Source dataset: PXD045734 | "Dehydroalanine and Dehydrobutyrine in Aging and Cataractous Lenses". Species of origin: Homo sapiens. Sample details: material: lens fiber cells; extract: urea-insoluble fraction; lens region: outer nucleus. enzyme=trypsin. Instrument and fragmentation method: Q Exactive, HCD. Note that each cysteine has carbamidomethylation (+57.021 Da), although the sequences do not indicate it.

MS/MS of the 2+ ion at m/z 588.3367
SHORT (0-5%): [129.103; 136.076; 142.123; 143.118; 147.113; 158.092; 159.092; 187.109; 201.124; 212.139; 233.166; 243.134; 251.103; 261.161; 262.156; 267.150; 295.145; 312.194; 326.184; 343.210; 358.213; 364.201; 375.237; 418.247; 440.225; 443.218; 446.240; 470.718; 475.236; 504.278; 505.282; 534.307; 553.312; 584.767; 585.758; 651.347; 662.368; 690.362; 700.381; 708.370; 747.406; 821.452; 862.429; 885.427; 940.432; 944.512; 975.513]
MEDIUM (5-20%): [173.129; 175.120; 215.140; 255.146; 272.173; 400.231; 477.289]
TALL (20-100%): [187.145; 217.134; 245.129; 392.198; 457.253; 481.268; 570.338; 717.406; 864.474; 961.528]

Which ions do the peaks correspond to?
  158.092 y1-NH3
  175.120 y1
  187.145 a2
  215.140 b2
  217.134 int(PF-CO)
  233.166 int(FL-CO)
  245.129 int(PF)
  255.146 y2-NH3
  261.161 int(FL)
  267.150 int(FF-CO)
  272.173 y2
  295.145 int(FF)
  312.194 b3
  326.184 y3-NH3
  343.210 y3
  358.213 int(LPF)
  392.198 int(PFF)
  400.231 y4
  440.225 y5-NH3
  457.253 y5
  481.268 y9++
  505.282 int(LPFF)
  553.312 y6-NH3
  570.338 y6
  700.381 y7-NH3
  717.406 y7
  864.474 y8
  961.528 y9

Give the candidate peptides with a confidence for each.
TLPFFLGGAPR
Confidence: 0.99
Other contenders: nothing close